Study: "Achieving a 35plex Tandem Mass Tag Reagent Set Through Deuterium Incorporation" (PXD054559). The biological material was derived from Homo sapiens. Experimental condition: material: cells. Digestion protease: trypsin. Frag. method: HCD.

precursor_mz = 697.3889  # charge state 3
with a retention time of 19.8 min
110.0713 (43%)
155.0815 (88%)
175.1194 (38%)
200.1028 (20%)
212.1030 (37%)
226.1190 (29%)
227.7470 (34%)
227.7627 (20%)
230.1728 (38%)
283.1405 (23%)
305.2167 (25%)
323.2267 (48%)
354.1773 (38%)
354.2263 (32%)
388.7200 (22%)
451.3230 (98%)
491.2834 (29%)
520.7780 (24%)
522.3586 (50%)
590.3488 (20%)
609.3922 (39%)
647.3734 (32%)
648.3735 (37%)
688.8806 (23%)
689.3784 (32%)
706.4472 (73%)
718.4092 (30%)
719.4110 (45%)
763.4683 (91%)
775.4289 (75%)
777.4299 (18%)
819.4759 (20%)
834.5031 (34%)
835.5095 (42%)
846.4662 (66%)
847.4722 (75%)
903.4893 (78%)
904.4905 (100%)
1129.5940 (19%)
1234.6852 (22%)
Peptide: [TMTpro]-GEVGAGAGPGAQAGPSAK[TMTpro]
Confidence in the match: 99%
Calculated mass: 2089.1413 Da | Mass error: +1.7 ppm | Explained intensity: 57% | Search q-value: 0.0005 | From protein: Isoform 2 of Ubiquitin carboxyl-terminal hydrolase 19 (USP19, O94966-2) | Residues: 237-254 | Observed mass: 2089.145 Da | Stretches of unproven order: G1-E2, P9-Q12
Fragment assignments: 155.0815 is internal-GP, 200.1028 is internal-AQ, 212.1030 is internal-GPG, 226.1190 is internal-AGP, 283.1405 is internal-GAGP, 305.2167 is cleaved tag, 354.1773 is internal-PGAQ, 451.3230 is y1, 491.2834 is b2, 522.3586 is y2, 590.3488 is b3, 609.3922 is y3, 647.3734 is b4, 706.4472 is y4, 718.4092 is b5, 763.4683 is y5, 775.4289 is b6, 834.5031 is y6, 846.4662 is b7, 903.4893 is b8